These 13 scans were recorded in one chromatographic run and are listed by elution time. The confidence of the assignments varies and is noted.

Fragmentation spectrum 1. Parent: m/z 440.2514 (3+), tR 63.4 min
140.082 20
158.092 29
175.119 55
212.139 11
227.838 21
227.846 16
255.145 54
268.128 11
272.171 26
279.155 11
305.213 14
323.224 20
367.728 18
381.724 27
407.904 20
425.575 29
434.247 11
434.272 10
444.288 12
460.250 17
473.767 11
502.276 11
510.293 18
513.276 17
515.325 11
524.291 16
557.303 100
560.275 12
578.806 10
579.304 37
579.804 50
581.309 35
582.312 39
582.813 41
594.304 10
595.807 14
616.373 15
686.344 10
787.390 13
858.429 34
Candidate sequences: {"[+304.2071]-RATEPSTPR": "99%"}
Calculated monoisotopic mass: 1317.7326 Da
Matched intensity: 48%
Protein match: Microtubule organization protein AKNA (AKNA, Q7Z591)
Annotation: {"y1-NH3": 158.092, "y1": 175.119, "y2-NH3": 255.145, "y2": 272.171, "y5^2+": 279.155, "whole tag": 305.213, "b4^2+": 381.724, "p-H2O^3+": 434.247, "y4": 460.250, "b6^2+": 473.767, "b2-NH3": 515.325, "b7^2+": 524.291, "y5": 557.303, "b3-NH3": 616.373, "y6": 686.344, "y7": 787.390, "y8": 858.429}

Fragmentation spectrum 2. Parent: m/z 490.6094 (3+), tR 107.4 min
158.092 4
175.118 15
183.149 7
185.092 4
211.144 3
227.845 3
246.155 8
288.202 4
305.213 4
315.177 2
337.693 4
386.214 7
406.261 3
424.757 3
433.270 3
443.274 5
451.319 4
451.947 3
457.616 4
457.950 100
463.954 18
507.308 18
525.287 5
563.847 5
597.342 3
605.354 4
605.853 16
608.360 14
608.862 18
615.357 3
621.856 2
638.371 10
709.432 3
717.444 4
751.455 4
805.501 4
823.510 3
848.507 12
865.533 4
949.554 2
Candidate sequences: {"[+304.2071]-TTPILRAS[+79.9663]AR": "99%"}
Calculated monoisotopic mass: 1468.8088 Da
Matched intensity: 55%
Protein match: Condensin complex subunit 1 (NCAPD2, Q15021)
Annotation: {"y1-NH3": 158.092, "y1": 175.118, "int PI-CO": 183.149, "int PI": 211.144, "y2": 246.155, "whole tag": 305.213, "y3-H3PO4": 315.177, "y4-H3PO4": 386.214, "b1": 406.261, "y8-H3PO4^2+": 433.270, "p-H3PO4^3+": 457.950, "b2": 507.308, "b8-H3PO4^2+": 563.847, "b4": 717.444, "y8-H3PO4": 865.533}

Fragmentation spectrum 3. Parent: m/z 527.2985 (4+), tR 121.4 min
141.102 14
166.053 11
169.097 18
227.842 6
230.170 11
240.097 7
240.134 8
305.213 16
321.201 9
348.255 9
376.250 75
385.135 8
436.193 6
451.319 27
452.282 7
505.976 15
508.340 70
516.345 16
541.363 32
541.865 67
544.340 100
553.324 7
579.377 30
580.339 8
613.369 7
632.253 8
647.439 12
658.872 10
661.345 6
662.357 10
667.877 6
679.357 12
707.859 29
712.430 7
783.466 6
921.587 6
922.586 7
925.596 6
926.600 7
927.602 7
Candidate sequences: {"[+304.2071]-APAPAAPRS[+79.9663]PNLAGK[+304.2071]": "99%"}
Calculated monoisotopic mass: 2105.1644 Da
Matched intensity: 65%
Protein match: Microtubule cross-linking factor 1 (MTCL1, Q9Y4B5)
Annotation: {"int PA-CO": 141.102, "int PA": 169.097, "int APA": 240.134, "whole tag": 305.213, "a1": 348.255, "b1": 376.250, "y1": 451.319, "y6^2+": 452.282, "y2": 508.340, "a3": 516.345, "b3": 544.340, "b9-H3PO4^2+": 553.324, "y3": 579.377, "y9-H3PO4^2+": 613.369, "int PRS[+79.9663]PN": 632.253, "b11-H3PO4^2+": 658.872, "y9^2+": 662.357, "b11^2+": 707.859, "b5": 712.430, "b6": 783.466}

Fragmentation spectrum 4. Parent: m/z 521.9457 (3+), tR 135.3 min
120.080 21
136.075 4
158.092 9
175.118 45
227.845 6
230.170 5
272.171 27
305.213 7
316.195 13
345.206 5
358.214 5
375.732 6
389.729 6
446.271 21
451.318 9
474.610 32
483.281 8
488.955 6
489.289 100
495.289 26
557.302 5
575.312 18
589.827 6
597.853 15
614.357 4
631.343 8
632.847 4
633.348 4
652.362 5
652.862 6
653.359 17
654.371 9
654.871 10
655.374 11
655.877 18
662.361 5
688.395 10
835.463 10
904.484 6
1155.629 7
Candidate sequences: {"[+304.2071]-RTS[+79.9663]FLEGTLR": "90%", "[+304.2071]-RT[+79.9663]SFLEGTLR": "10%"}
The site of the modification is ambiguous.
Calculated monoisotopic mass: 1562.8142 Da
Matched intensity: 51%
Protein match: Unconventional myosin-X (MYO10, Q9HD67)
Annotation for the first candidate: {"immonium F": 120.080, "y1-NH3": 158.092, "y1": 175.118, "whole tag": 305.213, "b3-H3PO4^2+": 316.195, "b4-H3PO4^2+": 389.729, "y4": 446.271, "p-H3PO4^3+": 489.289, "y5-H2O": 557.302, "y5": 575.312, "b8-H3PO4^2+": 589.827, "y6": 688.395, "y7": 835.463, "y8-H3PO4": 904.484}

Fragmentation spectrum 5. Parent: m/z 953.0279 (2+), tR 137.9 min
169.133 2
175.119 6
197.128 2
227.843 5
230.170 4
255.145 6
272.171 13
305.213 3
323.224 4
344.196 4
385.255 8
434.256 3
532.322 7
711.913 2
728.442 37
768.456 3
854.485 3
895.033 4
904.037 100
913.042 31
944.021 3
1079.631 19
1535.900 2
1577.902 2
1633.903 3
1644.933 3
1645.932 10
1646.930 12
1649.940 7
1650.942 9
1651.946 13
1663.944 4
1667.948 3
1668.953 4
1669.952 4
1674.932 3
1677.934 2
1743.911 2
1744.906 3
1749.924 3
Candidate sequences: {"[+304.2071]-ESK[+304.2071]GS[+79.9663]PVFLPR": "98%"}
Calculated monoisotopic mass: 1904.0418 Da
Matched intensity: 63%
Protein match: Cyclin-dependent kinase 12 (CDK12, Q9NYV4)
Annotation: {"int PV-CO": 169.133, "y1": 175.119, "int PV": 197.128, "y2-NH3": 255.145, "y2": 272.171, "whole tag": 305.213, "int PVF": 344.196, "y3": 385.255, "b1": 434.256, "y4": 532.322, "b8-H3PO4^2+": 711.913, "y6": 728.442, "b9-H3PO4^2+": 768.456, "y8-H3PO4": 854.485, "p-H3PO4^2+": 904.037, "p-H2O^2+": 944.021, "b5-H3PO4": 1079.631, "b9-H3PO4": 1535.900}

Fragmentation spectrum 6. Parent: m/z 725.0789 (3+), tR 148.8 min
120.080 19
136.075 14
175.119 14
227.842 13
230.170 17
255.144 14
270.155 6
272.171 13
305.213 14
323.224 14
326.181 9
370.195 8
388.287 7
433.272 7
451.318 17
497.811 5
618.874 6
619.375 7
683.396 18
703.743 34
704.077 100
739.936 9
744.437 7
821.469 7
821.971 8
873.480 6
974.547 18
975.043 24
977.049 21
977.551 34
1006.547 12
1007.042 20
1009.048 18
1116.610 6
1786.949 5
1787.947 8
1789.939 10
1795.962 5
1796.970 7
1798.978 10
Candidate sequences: {"[+304.2071]-QK[+304.2071]ELEEIYM[+15.9949]LPR": "99%"}
Calculated monoisotopic mass: 2172.2110 Da
Matched intensity: 31%
Annotation: {"immonium Y": 136.075, "y1": 175.119, "y2-NH3": 255.144, "y2": 272.171, "whole tag": 305.213, "b1": 433.272, "b3^2+": 497.811, "b5^2+": 618.874, "b5^2+ M+1": 619.375, "b6^2+": 683.396, "p-CH4SO^3+": 703.743, "b7^2+": 739.936, "y6-CH4SO": 744.437, "b8^2+": 821.469, "b8^2+ M+1": 821.971, "y7-CH4SO": 873.480}

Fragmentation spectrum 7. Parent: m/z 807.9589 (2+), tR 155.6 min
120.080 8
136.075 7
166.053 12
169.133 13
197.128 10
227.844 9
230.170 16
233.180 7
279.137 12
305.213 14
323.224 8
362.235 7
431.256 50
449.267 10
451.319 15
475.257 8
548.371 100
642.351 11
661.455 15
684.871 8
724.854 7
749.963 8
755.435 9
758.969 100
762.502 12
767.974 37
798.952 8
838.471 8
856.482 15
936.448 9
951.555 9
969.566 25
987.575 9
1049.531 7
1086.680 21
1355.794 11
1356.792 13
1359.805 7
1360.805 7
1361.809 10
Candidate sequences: {"[+304.2071]-GS[+79.9663]PNLTLPK[+304.2071]": "99%"}
Calculated monoisotopic mass: 1613.9039 Da
Matched intensity: 62%
Protein match: Tyrosine-protein phosphatase non-receptor type 13 (PTPN13, Q12923)
Annotation: {"whole tag": 305.213, "b1": 362.235, "b2-H3PO4": 431.256, "y1": 451.319, "y2": 548.371, "b4-H3PO4": 642.351, "y3": 661.455, "b5-H3PO4": 755.435, "p-H3PO4^2+": 758.969, "y4": 762.502, "p-H2O^2+": 798.952, "b6-H3PO4": 856.482, "b6-H2O": 936.448, "b7-H3PO4": 969.566, "b7-H2O": 1049.531, "y7": 1086.680}

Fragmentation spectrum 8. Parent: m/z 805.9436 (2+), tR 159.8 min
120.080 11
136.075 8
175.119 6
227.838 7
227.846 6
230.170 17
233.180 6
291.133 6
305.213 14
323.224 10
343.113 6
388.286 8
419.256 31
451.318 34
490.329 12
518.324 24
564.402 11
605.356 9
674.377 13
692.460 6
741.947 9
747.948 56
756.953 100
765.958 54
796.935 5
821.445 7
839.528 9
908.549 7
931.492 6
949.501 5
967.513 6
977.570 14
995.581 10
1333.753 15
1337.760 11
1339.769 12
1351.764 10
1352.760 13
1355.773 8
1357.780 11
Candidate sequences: {"[+304.2071]-NVSS[+79.9663]FQLK[+304.2071]": "99%"}
Calculated monoisotopic mass: 1609.8726 Da
Matched intensity: 50%
Protein match: SWI/SNF-related matrix-associated actin-dependent regulator of chromatin subfamily A member 1 (SMARCA1, P28370)
Annotation: {"immonium F": 120.080, "whole tag": 305.213, "b1": 419.256, "y1": 451.318, "a2": 490.329, "b2": 518.324, "y2": 564.402, "b3": 605.356, "b4-H3PO4": 674.377, "y3": 692.460, "p-H3PO4^2+": 756.953, "p-H2O^2+": 796.935, "b5-H3PO4": 821.445, "y4": 839.528, "y5-H3PO4": 908.549, "b6-H3PO4": 949.501, "y6-H3PO4": 995.581}

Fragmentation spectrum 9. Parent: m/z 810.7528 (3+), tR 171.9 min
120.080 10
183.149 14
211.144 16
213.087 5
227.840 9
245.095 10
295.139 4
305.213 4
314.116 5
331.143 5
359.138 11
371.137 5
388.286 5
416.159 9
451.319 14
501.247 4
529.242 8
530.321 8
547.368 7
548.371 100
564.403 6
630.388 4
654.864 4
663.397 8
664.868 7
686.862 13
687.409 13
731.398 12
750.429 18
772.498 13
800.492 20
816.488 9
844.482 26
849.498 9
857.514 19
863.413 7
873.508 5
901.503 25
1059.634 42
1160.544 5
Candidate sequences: {"[+42.0106]-AFPHRPDAPELPDFSM[+15.9949]LK[+304.2071]": "60%", "other": "40%"}
Annotation: {"immonium F": 120.080, "whole tag": 305.213, "y1": 451.319, "y2-NH3": 547.368, "y2": 564.403, "b7": 863.413, "b10": 1160.544}

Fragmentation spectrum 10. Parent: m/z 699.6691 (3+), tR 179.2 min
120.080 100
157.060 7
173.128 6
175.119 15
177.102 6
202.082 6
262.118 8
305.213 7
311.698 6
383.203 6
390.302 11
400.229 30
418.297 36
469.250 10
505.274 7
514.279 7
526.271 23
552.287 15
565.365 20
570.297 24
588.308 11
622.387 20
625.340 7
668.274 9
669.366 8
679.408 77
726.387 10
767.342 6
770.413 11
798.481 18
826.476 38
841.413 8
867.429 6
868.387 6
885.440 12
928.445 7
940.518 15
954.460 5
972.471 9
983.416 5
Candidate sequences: {"[+304.2071]-LFGGFNSSDTVTS[+79.9663]PQR": "98%"}
Calculated monoisotopic mass: 2095.9900 Da
Matched intensity: 80%
Protein match: Proto-oncogene tyrosine-protein kinase Src (SRC, P12931)
Annotation: {"immonium F": 120.080, "y1": 175.119, "int NS": 202.082, "int FN": 262.118, "whole tag": 305.213, "y3-NH3": 383.203, "a1": 390.302, "y3": 400.229, "b1": 418.297, "y4-H3PO4": 469.250, "b2": 565.365, "y5-H3PO4": 570.297, "b3": 622.387, "y5": 668.274, "y6-H3PO4": 669.366, "b4": 679.408, "y6": 767.342, "y7-H3PO4": 770.413, "a5": 798.481, "b5": 826.476, "y7": 868.387, "y8-H3PO4": 885.440, "b6": 940.518, "y9-H3PO4": 972.471, "y8": 983.416}

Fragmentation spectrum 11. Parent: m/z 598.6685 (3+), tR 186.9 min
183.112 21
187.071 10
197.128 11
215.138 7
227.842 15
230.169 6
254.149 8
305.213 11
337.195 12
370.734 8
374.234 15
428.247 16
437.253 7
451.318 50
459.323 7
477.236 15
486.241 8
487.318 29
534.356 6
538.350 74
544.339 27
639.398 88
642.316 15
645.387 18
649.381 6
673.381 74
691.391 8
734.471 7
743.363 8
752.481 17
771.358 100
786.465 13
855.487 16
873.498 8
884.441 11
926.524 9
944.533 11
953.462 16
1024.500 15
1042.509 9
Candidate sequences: {"[+304.2071]-S[+79.9663]LGEISALTSK[+304.2071]": "99%"}
Calculated monoisotopic mass: 1792.9833 Da
Matched intensity: 75%
Protein match: Vinculin (VCL, P18206)
Annotation: {"int GE": 187.071, "int LT-H2O": 197.128, "int LT": 215.138, "whole tag": 305.213, "y1": 451.318, "b2-H3PO4": 487.318, "y2": 538.350, "b3-H3PO4": 544.339, "y3": 639.398, "b3": 642.316, "b4-H3PO4": 673.381, "y4-H2O": 734.471, "a4": 743.363, "y4": 752.481, "b4": 771.358, "b5-H3PO4": 786.465, "b6-H3PO4": 873.498, "b5": 884.441, "b7-H3PO4": 944.533, "b6-H2O": 953.462, "b7-H2O": 1024.500, "b7": 1042.509}

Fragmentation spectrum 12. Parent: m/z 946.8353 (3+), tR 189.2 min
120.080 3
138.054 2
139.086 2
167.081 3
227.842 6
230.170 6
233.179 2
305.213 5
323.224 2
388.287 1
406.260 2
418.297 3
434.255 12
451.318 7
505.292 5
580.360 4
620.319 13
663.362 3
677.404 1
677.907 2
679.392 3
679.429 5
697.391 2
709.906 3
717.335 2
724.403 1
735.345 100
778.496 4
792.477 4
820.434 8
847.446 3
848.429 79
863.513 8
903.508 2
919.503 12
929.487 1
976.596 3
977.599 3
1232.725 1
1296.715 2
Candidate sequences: {"[+304.2071]-ISSSLAIM[+15.9949]GVS[+79.9663]PPM[+15.9949]SSVVVEK[+304.2071]": "55%", "[+304.2071]-ISSSLAIM[+15.9949]GVSPPM[+15.9949]SS[+79.9663]VVVEK[+304.2071]": "20%", "[+304.2071]-ISSSLAIM[+15.9949]GVSPPM[+15.9949]S[+79.9663]SVVVEK[+304.2071]": "15%"}
The site of the modification is ambiguous.
Protein match: Centrosomal protein POC5 (POC5, Q8NA72)
Annotation for the first candidate: {"whole tag": 305.213, "b1": 418.297, "y1": 451.318, "y2": 580.360, "b4": 679.392, "y3": 679.429, "y4": 778.496, "b5": 792.477, "b6": 863.513, "b7": 976.596, "b7 M+1": 977.599}

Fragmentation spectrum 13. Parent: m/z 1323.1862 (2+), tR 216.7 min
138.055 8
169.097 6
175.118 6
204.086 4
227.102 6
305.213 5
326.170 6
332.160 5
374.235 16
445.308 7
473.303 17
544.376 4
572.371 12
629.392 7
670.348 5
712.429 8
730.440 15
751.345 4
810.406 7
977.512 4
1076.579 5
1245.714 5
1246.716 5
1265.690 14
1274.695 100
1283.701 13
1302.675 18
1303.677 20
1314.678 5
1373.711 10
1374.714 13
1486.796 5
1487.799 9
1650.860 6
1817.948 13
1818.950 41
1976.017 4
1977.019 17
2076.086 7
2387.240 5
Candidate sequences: {"[+304.2071]-S[+79.9663]VVGTPAYLAPEVLLNQGYNR": "99%"}
Calculated monoisotopic mass: 2644.3587 Da
Matched intensity: 44%
Protein match: Serine/threonine-protein kinase D2 (PRKD2, Q9BZL6)
Annotation: {"y1": 175.118, "whole tag": 305.213, "int PEV": 326.170, "int PAY": 332.160, "b2-H3PO4": 473.303, "b3-H3PO4": 572.371, "b4-H3PO4": 629.392, "b3": 670.348, "b5-H3PO4": 730.440, "y6": 751.345, "b5-H2O": 810.406, "y8": 977.512, "y9": 1076.579, "b10-H3PO4": 1245.714, "b10-H3PO4 M+1": 1246.716, "y11": 1302.675, "y11 M+1": 1303.677, "p-NH3^2+": 1314.678, "y12": 1373.711, "y12 M+1": 1374.714, "y13": 1486.796, "y13 M+1": 1487.799, "y16": 1817.948, "y18": 1976.017}

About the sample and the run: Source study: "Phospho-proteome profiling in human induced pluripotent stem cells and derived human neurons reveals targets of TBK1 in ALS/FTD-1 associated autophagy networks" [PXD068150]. The biological source of the sample is Homo sapiens. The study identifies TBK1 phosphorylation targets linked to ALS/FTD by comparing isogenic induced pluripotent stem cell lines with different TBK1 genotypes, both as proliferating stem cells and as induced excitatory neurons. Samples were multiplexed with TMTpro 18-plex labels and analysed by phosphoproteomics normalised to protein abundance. The sample: method: TMTpro 18-plex, Orbitrap HCD MS2. Cleaved with trypsin. The technique used to fragment the peptides was HCD.